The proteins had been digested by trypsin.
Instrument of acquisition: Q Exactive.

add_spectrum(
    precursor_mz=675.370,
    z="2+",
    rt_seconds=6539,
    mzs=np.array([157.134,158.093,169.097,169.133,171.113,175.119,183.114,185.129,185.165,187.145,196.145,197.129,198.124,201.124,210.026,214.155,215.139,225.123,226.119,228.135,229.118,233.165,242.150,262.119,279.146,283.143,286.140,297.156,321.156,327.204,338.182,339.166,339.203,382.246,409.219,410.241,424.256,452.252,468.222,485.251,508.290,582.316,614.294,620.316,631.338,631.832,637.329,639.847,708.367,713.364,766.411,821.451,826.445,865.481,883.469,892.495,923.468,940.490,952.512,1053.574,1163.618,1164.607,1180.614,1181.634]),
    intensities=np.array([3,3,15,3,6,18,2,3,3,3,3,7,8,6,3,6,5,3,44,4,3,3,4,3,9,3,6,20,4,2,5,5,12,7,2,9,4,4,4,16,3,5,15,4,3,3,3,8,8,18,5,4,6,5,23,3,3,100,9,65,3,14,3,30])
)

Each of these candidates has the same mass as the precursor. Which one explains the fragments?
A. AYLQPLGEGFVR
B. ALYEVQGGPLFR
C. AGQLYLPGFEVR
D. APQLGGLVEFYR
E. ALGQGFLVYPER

D fits best. Matched b and y ions by option: 2 for A, 3 for B, 2 for C, 15 for D and 4 for E.

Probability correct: 0.99
Assignments:
m/z 158.093: y1-NH3
m/z 169.097: b2
m/z 171.113: internal LG
m/z 175.119: y1
m/z 198.124: internal PQ-CO
m/z 201.124: internal VE-CO
m/z 214.155: internal QL-CO
m/z 226.119: internal PQ
m/z 228.135: internal LGG
m/z 229.118: internal VE
m/z 242.150: internal QL
m/z 279.146: b3-H2O
m/z 297.156: b3
m/z 321.156: y2-NH3
m/z 327.204: internal GGLV
m/z 338.182: y2
m/z 339.203: internal PQL
m/z 382.246: a4
m/z 410.241: b4
m/z 468.222: y3-NH3
m/z 485.251: y3
m/z 582.316: y10-H2O^2
m/z 614.294: y4
m/z 631.338: y11-NH3^2
m/z 639.847: y11^2
m/z 713.364: y5
m/z 826.445: y6
m/z 865.481: b9
m/z 883.469: y7
m/z 923.468: y8-NH3
m/z 940.490: y8
m/z 1053.574: y9
m/z 1163.618: y10-H2O
m/z 1164.607: y10-NH3
m/z 1181.634: y10